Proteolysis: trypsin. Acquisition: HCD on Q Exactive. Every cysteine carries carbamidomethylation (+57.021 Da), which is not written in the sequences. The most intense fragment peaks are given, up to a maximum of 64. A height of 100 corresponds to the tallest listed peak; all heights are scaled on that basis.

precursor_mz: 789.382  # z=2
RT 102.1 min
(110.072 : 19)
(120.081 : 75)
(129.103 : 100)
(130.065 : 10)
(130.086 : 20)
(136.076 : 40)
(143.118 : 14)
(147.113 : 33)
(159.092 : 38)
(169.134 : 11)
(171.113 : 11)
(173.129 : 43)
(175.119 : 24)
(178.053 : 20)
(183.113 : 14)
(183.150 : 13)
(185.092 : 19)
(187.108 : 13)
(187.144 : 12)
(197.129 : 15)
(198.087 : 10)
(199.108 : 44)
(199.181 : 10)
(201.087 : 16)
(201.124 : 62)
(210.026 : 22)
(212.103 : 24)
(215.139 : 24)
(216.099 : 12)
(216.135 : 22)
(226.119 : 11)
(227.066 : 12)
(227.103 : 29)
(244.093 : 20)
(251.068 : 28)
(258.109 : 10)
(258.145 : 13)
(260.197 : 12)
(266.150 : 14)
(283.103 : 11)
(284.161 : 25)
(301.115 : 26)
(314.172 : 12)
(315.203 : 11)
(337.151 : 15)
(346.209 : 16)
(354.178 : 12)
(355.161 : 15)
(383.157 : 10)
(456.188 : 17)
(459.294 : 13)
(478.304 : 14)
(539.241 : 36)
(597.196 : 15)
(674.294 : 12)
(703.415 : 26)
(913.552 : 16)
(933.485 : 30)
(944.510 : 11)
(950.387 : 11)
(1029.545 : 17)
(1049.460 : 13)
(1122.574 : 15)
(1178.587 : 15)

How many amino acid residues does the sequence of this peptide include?
Its length is 15 residues.

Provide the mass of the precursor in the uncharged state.
Take the m/z, subtract 1.00728, multiply what remains by 2, and you get 1576.749 Da.

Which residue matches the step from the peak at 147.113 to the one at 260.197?
The peaks are 113.084 apart, matching leucine or isoleucine (L/I) with residue mass 113.084.

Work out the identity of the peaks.
147.113	y(1)
260.197	y(2)
478.304	y(4)
933.485	y(8)
1178.587	y(11)
244.093	b(2)
301.115	b(3)
129.103	y(1)-H2O
130.086	y(1)-NH3
227.066	b(2)-NH3
283.103	b(3)-H2O
383.157	b(4)-NH3
216.099	a(2)
258.145	internal-GVT
456.188	internal-PWGD
674.294	internal-PWGDFA
120.081	immonium F
159.092	immonium W

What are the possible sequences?
QDGVTGSPWGDFAIK (prob. 90%)

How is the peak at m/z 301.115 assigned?
What appears at m/z 301.115 is b(3), namely the first 3 residues (QDG), charge 1+.